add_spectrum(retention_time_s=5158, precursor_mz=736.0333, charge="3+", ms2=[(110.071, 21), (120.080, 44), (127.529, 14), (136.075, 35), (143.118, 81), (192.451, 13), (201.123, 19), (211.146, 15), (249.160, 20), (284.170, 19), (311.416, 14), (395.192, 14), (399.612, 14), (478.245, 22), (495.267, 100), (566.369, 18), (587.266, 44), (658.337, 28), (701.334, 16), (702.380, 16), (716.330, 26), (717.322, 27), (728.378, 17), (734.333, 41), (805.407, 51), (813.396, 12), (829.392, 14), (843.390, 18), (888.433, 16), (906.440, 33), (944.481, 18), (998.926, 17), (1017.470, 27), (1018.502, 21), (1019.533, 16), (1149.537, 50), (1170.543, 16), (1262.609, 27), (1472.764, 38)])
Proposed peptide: (+57.02)-LGTEEFPLIDQTFYPNHK (favoured)
Assignments: 110.071: immonium H | 120.080: immonium F | 136.075: immonium Y | 143.118: a1 | 211.146: PL internal | 284.170: y2 | 478.245: y4-NH3 | 495.267: y4 | 587.266: b5 | 658.337: y5 | 716.330: b6-H2O | 728.378: y12-NH3++ | 734.333: b6 | 805.407: y6 | 888.433: y7-H2O | 906.440: y7 | 944.481: b8 | 1017.470: y8-NH3 | 1018.502: y17++ | 1149.537: y9 | 1262.609: y10 | 1472.764: y12

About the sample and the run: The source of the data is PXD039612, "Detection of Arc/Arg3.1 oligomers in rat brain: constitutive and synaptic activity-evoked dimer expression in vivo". Taxon: Rattus norvegicus. Peptides were generated by digestion with trypsin. Fragmentation by HCD; spectra measured on Orbitrap Exploris 480.